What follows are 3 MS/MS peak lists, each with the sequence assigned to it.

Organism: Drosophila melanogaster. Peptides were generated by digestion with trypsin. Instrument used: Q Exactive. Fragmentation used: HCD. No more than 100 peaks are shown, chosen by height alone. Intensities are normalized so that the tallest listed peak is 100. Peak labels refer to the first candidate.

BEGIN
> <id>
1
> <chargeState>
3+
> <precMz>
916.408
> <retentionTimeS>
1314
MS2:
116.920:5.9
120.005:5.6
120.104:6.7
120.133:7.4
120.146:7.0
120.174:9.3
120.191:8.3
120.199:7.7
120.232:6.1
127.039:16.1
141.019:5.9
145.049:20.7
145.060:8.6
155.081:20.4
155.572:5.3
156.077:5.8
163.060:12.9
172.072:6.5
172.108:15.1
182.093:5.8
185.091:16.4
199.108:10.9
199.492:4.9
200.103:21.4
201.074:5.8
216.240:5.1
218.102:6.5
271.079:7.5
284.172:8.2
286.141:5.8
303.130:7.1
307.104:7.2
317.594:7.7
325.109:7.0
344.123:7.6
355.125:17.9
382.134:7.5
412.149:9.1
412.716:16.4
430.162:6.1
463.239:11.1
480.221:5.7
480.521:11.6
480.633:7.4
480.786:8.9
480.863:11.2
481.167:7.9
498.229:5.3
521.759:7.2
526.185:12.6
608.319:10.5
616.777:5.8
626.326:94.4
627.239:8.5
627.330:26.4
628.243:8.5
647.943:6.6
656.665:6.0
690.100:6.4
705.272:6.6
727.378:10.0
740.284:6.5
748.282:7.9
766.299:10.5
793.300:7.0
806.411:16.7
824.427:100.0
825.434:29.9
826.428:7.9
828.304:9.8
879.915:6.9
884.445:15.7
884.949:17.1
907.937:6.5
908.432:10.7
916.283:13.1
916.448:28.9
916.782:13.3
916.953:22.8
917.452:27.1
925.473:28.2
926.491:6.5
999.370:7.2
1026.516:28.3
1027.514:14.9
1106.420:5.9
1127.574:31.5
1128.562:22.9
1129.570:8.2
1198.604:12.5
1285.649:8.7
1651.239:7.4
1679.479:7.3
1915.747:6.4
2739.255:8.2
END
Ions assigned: int GS at 145.060, int PG at 155.081, int GN at 172.072, a_2 at 172.108, b_2-H2O at 182.093, int TP at 199.108, b_2 at 200.103, y_2 at 284.172, int TNS at 303.130, int N(deam)GGN at 344.123, b_4-NH3 at 355.125, b_5-NH3 at 412.149, y_8^2 at 412.716, y_9^2 at 463.239, int PGSTH at 480.221, b_6-NH3 at 526.185, y_6-H2O at 608.319, y_6 at 626.326, b_7-NH3 at 627.239, y_6 iso1 at 627.330, y_7 at 727.378, b_8-H2O at 740.284, y_8-H2O at 806.411, y_8 at 824.427, y_8 iso1 at 825.434, b_9-NH3 at 828.304, y_20^2 at 908.432, y_9 at 925.473, y_10 at 1026.516, y_10 iso1 at 1027.514, y_11 at 1127.574, y_12 at 1198.604, y_13 at 1285.649
Top hit: QAN(deam)GGNTNSSTGSGGGNSATTTPTPGSTHK
Est. probability: 90%
Formula: C106H171N37O49
Calculated mass: 2746.2026 Da
Backbone bonds with an ion: 11 of 29
Measured neutral mass: 2746.202 Da
Residues the ladder does not order: Q1-A2, N3-S10, T11-N17, P25-T28, H29-K30

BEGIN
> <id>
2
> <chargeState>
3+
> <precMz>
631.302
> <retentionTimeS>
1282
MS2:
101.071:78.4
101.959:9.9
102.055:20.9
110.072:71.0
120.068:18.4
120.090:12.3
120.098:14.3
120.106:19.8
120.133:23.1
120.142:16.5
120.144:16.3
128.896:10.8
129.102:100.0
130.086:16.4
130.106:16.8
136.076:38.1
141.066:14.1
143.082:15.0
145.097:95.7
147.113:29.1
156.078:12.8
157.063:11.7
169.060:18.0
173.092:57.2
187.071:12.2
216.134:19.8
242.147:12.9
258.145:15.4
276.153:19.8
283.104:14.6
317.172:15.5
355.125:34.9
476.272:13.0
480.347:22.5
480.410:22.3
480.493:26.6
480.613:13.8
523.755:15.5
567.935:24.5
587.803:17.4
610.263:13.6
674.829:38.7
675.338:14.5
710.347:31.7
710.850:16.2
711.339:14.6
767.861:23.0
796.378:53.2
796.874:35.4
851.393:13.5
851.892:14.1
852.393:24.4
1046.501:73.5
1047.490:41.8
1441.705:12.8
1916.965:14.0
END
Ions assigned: Q immonium at 101.071, E immonium at 102.055, y_1-H2O at 129.102, y_1-NH3 at 130.086, y_1-H2O iso1 at 130.106, a_2 at 145.097, y_1 at 147.113, b_2 at 173.092, y_2-H2O at 258.145, y_2 at 276.153, y_4 at 476.272, y_9^2 at 523.755, y_10^2 at 587.803, y_12^2 at 674.829, y_13^2 at 710.347, y_13^2 iso1 at 710.850, y_14^2 at 767.861, y_15^2 at 796.378, y_15^2 iso1 at 796.874, y_16-H2O^2 at 851.393, y_16-H2O^2 iso1 at 851.892, y_16-H2O^2 iso2 at 852.393, y_9 at 1046.501
Top hit: TAQGN(deam)ASSKPENETTVEK
Est. probability: 90%
Formula: C76H126N22O34
Calculated mass: 1890.8807 Da
Backbone bonds with an ion: 10 of 17
Measured neutral mass: 1890.884 Da
Residues the ladder does not order: T1-A2, P10-T14, T15-V16

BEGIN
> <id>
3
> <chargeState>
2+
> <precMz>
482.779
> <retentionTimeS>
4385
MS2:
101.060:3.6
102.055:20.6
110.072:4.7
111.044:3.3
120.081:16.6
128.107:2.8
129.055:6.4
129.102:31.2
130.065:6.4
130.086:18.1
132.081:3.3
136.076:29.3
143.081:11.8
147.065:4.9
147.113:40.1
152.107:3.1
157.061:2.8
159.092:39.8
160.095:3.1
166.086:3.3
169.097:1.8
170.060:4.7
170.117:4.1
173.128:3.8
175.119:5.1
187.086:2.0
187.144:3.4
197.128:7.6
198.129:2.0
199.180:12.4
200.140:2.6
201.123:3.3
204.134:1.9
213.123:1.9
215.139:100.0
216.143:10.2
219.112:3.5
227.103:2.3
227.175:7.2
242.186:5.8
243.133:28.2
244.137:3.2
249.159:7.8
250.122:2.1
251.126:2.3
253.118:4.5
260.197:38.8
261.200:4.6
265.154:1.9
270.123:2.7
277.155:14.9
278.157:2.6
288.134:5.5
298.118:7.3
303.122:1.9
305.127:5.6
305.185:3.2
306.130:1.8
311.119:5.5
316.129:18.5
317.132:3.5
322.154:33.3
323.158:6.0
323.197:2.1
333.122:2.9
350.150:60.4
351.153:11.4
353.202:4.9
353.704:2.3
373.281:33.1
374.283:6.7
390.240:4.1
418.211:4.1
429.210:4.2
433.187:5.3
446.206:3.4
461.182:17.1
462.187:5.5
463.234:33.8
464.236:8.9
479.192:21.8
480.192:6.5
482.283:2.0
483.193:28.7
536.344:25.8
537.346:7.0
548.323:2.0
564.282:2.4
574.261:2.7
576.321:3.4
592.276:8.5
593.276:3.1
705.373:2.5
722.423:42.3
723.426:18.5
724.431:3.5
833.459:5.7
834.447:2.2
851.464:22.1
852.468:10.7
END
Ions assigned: a_1 at 102.055, y_1-H2O at 129.102, y_1-NH3 at 130.086, Y immonium at 136.076, y_1 at 147.113, W immonium at 159.092, W immonium iso1 at 160.095, y_2-H2O at 242.186, y_2 at 260.197, y_2 iso1 at 261.200, a_2 at 288.134, b_2-H2O at 298.118, b_2 at 316.129, b_2 iso1 at 317.132, y_3 at 373.281, y_3 iso1 at 374.283, int YIL at 390.240, b_3-H2O at 461.182, b_3-H2O iso1 at 462.187, int WYI at 463.234, int WYI iso1 at 464.236, b_3 at 479.192, b_3 iso1 at 480.192, a_4 at 564.282, b_4-H2O at 574.261, int WYIL at 576.321, b_4 at 592.276, b_4 iso1 at 593.276
Top hit: (ac)-SWYILLK
Est. probability: 85%
Formula: C49H73N9O11
Calculated mass: 963.5430 Da
Backbone bonds with an ion: 5 of 6
Measured neutral mass: 963.543 Da
Residues the ladder does not order: S1-W2